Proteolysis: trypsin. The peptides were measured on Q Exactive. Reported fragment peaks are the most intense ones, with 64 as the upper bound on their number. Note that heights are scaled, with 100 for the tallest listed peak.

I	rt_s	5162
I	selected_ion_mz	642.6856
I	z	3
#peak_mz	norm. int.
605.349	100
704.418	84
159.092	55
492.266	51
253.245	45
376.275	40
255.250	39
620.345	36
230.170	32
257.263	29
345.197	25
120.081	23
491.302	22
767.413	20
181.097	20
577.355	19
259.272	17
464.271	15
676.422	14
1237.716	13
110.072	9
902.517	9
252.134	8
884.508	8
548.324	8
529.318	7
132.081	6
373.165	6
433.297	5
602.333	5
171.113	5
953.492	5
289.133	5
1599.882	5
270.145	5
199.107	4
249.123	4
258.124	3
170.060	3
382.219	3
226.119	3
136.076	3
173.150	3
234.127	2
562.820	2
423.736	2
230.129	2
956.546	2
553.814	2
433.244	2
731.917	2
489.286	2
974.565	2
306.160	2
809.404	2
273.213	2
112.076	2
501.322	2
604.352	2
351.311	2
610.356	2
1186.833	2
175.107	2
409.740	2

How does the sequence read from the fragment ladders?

Given a precursor m/z of 642.6856 and a charge of 3+, the neutral mass equals 1925.035 Da.

The y ions, taken from the C-terminus, build up from water plus a proton (19.018):
y1 376.275: +357.257 = K(+229.16)
y2 491.302: +115.027 = D
y3 620.345: +129.043 = E
y4 767.413: +147.068 = F
y5 953.492: +186.079 = W
Delta (MH+ - last y): 972.55 = residues left unassigned

Reading from the N-terminal end, the b series starts at a proton (1.007):
b1 345.197: +344.190 = D with the terminal +229.16
b2 492.266: +147.069 = F
b3 605.349: +113.083 = L/I
b4 704.418: +99.069 = V
b6 902.517: +198.099 = possibly P + T

From b 902.517, y 953.492 and the neutral mass: 71.04 = A

That gives (+229.16)-DFLV[gap 198.099]AWFEDK(+229.16); these steps do not settle the rest. Leu and Ile weigh the same, so both are written L.

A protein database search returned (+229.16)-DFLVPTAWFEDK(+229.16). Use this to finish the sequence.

The gap of 198.099 is PT, calculated 198.100.
Total: 1925.034 Da calculated, 1925.035 Da from the precursor.

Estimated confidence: 99%
Identified fragments: 120.081 [imm(F)], 159.092 [imm(W)], 171.113 [PT-CO internal], 181.097 [PT-H2O internal], 199.107 [PT internal], 230.129 [AW-CO internal], 230.170 [whole tag], 252.134 [PTA-H2O internal], 258.124 [AW internal], 270.145 [PTA internal], 345.197 [b1], 376.275 [y1], 464.271 [a2], 491.302 [y2], 492.266 [b2], 577.355 [a3], 602.333 [y3-H2O], 605.349 [b3], 620.345 [y3], 676.422 [a4], 704.418 [b4], 767.413 [y4], 884.508 [b6-H2O], 902.517 [b6], 953.492 [y5]